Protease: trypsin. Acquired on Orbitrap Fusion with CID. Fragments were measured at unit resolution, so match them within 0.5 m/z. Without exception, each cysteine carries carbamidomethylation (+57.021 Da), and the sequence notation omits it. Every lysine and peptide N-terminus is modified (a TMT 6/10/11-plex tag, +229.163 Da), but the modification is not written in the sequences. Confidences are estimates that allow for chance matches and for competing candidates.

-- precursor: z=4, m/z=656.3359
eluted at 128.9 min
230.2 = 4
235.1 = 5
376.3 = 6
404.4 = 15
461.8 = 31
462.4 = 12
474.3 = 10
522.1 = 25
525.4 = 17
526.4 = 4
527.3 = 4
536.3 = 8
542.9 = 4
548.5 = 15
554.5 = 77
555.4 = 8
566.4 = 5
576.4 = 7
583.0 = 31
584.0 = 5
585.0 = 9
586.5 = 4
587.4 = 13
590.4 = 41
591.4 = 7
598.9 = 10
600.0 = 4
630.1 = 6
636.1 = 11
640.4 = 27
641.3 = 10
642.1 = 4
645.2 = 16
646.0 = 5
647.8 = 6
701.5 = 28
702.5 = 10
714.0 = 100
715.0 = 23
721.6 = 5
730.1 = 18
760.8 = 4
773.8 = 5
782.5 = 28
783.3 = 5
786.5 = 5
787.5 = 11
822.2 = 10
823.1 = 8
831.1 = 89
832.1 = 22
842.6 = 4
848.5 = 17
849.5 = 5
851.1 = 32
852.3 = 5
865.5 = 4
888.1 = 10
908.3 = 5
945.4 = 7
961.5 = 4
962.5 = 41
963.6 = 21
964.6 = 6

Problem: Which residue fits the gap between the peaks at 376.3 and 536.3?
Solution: Subtraction gives 160.0, which matches the residue mass of cysteine (C) with carbamidomethylation (160.0).

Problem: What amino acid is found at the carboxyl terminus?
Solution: That is lysine (K).

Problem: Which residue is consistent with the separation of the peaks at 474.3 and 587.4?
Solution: A residue mass of 113.1, that of leucine or isoleucine (L/I), matches the observed gap of 113.1.

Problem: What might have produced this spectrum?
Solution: IMINFNPHFDLEDRDCK [0.99]

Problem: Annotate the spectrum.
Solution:
376.3 → y1
404.4 → y4^2
461.8 → y5^2
474.3 → b2
522.1 → y10^3
536.3 → y2
554.5 → y11^3
583.0 → y7^2
587.4 → b3
598.9 → b8^2
640.4 → y8^2
701.5 → b4
702.5 → b4 13C
714.0 → y9^2
730.1 → b10^2
782.5 → y10^2
786.5 → b11^2
831.1 → y11^2
848.5 → b5
849.5 → b5 13C
851.1 → b12^2
888.1 → y12^2
961.5 → y13^2
962.5 → b6
963.6 → b6 13C